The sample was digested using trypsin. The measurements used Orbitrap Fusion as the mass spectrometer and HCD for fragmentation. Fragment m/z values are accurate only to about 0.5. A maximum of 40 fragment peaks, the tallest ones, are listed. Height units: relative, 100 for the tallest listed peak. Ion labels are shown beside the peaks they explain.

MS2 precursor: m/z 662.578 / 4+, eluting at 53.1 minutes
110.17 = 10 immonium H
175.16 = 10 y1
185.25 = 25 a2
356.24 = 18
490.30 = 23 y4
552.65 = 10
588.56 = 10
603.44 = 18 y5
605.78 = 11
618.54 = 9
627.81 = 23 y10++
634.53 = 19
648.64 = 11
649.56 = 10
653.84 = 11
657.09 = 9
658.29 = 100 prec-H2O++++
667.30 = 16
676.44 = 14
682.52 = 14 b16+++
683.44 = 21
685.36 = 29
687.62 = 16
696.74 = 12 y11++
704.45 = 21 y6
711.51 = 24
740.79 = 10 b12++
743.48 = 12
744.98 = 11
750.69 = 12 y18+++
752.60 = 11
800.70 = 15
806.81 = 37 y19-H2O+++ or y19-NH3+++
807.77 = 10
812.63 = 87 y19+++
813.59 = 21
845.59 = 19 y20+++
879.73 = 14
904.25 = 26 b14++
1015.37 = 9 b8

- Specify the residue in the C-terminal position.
  R (arginine).

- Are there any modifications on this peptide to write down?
  No, none to report.

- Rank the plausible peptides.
  - LVWTREDDIQHSYYHTISVER | 99%

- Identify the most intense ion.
  For m/z 658.29, the assignment is prec-H2O++++: the whole peptide after loss of water.

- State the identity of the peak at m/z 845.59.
  Identity of m/z 845.59: y20+++ - the last 20 residues (VWTREDDIQHSYYHTISVER), charge 3+.

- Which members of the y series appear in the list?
  y1, y4, y5, y6, y10, y11, y18, y19 and y20.